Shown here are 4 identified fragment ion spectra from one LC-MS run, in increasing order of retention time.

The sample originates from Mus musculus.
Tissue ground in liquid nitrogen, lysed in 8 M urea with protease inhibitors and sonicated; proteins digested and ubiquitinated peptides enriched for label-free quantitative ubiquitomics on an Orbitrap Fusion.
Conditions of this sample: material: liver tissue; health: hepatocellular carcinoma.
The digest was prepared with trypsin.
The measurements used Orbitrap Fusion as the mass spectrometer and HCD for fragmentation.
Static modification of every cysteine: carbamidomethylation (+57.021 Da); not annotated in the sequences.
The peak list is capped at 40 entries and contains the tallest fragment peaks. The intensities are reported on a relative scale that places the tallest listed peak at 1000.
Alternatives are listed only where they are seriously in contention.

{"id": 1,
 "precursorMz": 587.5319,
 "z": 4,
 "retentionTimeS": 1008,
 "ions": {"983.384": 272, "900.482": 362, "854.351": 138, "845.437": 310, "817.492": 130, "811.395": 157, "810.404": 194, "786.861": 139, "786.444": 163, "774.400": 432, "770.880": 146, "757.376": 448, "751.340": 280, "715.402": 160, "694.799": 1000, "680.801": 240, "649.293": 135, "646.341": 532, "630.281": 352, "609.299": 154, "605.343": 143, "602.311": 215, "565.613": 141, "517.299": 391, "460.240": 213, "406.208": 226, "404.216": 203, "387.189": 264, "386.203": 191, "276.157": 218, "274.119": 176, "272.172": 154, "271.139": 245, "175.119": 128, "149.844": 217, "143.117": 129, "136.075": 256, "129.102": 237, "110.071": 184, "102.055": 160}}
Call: YK(gg)ALEQHDCEIAQEIQEK via the M+1 peak (firm)
Explained intensity: 59%
Protein match: Coiled-coil domain-containing protein 50 (Ccdc50, Q810U5)
Order not shown by the fragments: Y1-K2, A3-C9, E17-K18
Fragment matches:
y2	276.157
y3	404.216
y4	517.299
y5	646.341
y6	774.400
y7	845.437
b2	406.208
b9 2+	630.281
b10 2+	694.799
b11 2+	751.340
b12 2+	786.861
y1-H2O	129.102
y3-H2O	386.203
y3-NH3	387.189
y6-NH3	757.376
immonium E	102.055
immonium H	110.071
immonium Y	136.075

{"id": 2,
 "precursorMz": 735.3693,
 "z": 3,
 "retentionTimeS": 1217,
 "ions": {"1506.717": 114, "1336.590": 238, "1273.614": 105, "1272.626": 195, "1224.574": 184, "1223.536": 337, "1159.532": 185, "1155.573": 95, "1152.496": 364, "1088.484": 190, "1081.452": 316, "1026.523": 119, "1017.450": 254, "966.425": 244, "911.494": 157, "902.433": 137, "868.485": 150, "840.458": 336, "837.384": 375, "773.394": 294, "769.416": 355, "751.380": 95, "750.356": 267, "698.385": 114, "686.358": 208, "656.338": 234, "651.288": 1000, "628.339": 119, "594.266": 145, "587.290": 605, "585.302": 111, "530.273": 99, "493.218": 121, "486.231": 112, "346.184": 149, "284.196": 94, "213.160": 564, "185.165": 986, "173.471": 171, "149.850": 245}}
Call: IVAN(deam)GK(gg)GILAADESVGTM(ox)GNR (good)
Precursor error: -1.9 ppm
Explained intensity: 68%
Protein match: Fructose-bisphosphate aldolase B (Aldob, Q91Y97)
Order not shown by the fragments: I1-V2, N4-K6, G7-I8, G19-R21
Fragment matches:
y3	346.184
y4	493.218
y5	594.266
y6	651.288
y7	750.356
y8	837.384
y9	966.425
y10	1081.452
y11	1152.496
y12	1223.536
y15	1506.717
b2	213.160
b3	284.196
b6	698.385
b8	868.485
y6-CH4SO	587.290
y7-CH4SO	686.358
y8-CH4SO	773.394
y9-CH4SO	902.433
y12-CH4SO	1159.532
a2	185.165
internal-AN(deam)GK(gg)	486.231

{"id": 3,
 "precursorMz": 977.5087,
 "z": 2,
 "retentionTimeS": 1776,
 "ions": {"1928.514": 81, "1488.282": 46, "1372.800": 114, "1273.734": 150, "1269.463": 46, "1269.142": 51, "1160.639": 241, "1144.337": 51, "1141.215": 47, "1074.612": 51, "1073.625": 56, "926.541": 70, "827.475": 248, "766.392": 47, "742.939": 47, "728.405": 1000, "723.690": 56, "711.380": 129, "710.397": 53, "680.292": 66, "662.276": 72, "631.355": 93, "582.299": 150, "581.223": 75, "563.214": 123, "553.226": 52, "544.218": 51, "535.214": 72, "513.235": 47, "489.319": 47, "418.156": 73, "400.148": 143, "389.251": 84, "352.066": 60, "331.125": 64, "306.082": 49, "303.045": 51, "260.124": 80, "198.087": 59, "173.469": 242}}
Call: SDQSYVISFVVPNQK(gg)K via the M+1 peak (firm)
Explained intensity: 69%
Protein match: Long-chain-fatty-acid--CoA ligase 4 (Acsl4, Q9QUJ7)
Order not shown by the fragments: S1-Q3, N13-Q14, K15-K16
Fragment matches:
y2	389.251
y4	631.355
y5	728.405
y6	827.475
y7	926.541
y8	1073.625
y9	1160.639
y10	1273.734
y11	1372.800
b3	331.125
b4	418.156
b5	581.223
b6	680.292
y5-NH3	711.380
b4-H2O	400.148
b5-H2O	563.214
b6-H2O	662.276
a5	553.226
internal-PNQK(gg)	582.299

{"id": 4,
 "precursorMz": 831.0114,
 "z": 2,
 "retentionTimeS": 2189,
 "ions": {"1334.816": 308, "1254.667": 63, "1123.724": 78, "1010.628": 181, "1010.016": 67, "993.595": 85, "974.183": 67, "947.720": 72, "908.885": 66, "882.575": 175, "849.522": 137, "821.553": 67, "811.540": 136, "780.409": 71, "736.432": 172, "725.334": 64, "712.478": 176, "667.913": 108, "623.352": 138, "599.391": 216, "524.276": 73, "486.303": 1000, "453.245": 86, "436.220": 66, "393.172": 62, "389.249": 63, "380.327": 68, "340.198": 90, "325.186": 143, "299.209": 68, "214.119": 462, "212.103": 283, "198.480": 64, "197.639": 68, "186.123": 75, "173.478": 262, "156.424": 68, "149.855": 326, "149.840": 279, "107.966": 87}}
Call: GGVLPNIQAVLLPK(gg)K (good); or GGVLPNIQAVLLPKK(gg) (speculative)
These differ only in where the modification sits.
Precursor error: +2.8 ppm
Explained intensity: 62%
Order not shown by the fragments: G1-V3, P5-N6, K14-K15
Fragment matches for the first candidate:
y2	389.249
y3	486.303
y4	599.391
y5	712.478
y6	811.540
y7	882.575
y8	1010.628
y9	1123.724
y11	1334.816
y11 2+	667.913
b3	214.119
y8-NH3	993.595
a3	186.123
internal-PN	212.103
internal-LPN	325.186
internal-PK(gg)	340.198
internal-PNIQ	453.245
internal-PNIQAV	623.352